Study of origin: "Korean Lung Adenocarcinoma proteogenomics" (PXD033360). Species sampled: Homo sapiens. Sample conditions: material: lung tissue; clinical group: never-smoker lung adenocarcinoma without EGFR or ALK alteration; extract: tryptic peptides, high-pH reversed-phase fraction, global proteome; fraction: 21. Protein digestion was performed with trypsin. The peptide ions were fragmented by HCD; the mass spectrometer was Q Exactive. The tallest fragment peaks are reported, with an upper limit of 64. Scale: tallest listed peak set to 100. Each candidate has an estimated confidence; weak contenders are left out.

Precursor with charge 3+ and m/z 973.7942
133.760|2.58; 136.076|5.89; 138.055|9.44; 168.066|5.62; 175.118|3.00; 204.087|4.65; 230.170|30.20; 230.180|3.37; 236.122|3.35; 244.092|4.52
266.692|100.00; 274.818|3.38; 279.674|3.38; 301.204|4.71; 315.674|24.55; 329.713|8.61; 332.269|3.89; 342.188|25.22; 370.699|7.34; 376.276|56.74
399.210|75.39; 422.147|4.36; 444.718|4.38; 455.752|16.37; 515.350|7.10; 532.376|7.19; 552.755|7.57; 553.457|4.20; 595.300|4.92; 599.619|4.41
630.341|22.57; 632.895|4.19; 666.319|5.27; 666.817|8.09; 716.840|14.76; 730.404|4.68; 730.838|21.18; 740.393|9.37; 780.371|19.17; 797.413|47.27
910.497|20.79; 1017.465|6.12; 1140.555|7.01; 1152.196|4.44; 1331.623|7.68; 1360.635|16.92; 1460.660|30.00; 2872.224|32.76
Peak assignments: imm Y at 136.08 | whole tag at 230.17 | int. NE at 244.09 | y2^2 at 266.69 | b3^2 at 315.67 | y3^2 at 342.19 | y4^2 at 370.70 | y1 at 376.28 | y5^2 at 399.21 | int. GGC(triox)R at 422.15 | b5^2 at 444.72 | y6^2 at 455.75 | y2-NH3 at 515.35 | y2 at 532.38 | b7^2 at 552.76 | b3 at 630.34 | b9^2 at 666.32 | b9^2 iso1 at 666.82 | b10^2 at 730.84 | y4 at 740.39 | b11^2 at 780.37 | y5 at 797.41 | y6 at 910.50 | b6 at 1017.47 | y8 at 1140.56 | b9 at 1331.62 | y10 at 1360.64 | b10 at 1460.66
Top candidate: (tmt)-REDEEESLNEVGYDDIGGC(triox)RK(tmt) - 90%
Modifications: a TMT 6/10/11-plex tag on the N-terminus, trioxidation on C19 and a TMT 6/10/11-plex tag on K21 | Chemical formula: C113[13C]8H193N31[15N]2O48S | Theoretical neutral mass: 2918.3606 Da | Bonds covered: 14 of 20 | From protein: Transitional endoplasmic reticulum ATPase (VCP, P55072) | Protein positions: 191-211 | Species: Homo sapiens